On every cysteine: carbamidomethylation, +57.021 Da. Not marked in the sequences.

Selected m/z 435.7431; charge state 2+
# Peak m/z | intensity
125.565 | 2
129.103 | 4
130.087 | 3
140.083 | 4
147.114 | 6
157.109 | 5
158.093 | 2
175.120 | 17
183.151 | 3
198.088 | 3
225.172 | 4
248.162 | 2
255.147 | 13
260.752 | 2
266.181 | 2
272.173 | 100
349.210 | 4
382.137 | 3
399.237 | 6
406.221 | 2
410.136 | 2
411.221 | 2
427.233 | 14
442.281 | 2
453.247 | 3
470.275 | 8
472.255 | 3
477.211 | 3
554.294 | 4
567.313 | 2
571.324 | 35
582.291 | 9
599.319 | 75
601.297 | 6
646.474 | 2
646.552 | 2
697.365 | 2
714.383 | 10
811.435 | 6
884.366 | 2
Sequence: RLEAEPR (prob. 0.99)
Modifications: none | Molecular formula: C36H63N13O12 | Calculated mass: 869.4719 Da | Intensity explained: 81% | Bond coverage: 6 of 6 | Precursor neutral mass: 869.472 Da | Order taken from the database: none
Assigned peaks: 157.109 [y1-H2O], 158.093 [y1-NH3], 175.120 [y1], 255.147 [y2-NH3], 272.173 [y2], 399.237 [b3], 427.233 [precursor-NH3^2], 442.281 [a4], 453.247 [b4-NH3], 470.275 [b4], 472.255 [y4], 571.324 [a5], 582.291 [b5-NH3], 599.319 [b5], 601.297 [y5], 714.383 [y6]

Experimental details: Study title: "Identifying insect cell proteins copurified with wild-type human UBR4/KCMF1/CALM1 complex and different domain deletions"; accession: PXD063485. The sample under study is from Trichoplusia ni. Experimental condition: strain: High Five cells; material: purified recombinant human UBR4/KCMF1/CALM1 complex with copurified insect proteins; extract: HisTrap affinity and size-exclusion purification. Proteolytic enzyme: trypsin. How were the spectra acquired? On Orbitrap Exploris 480, using HCD.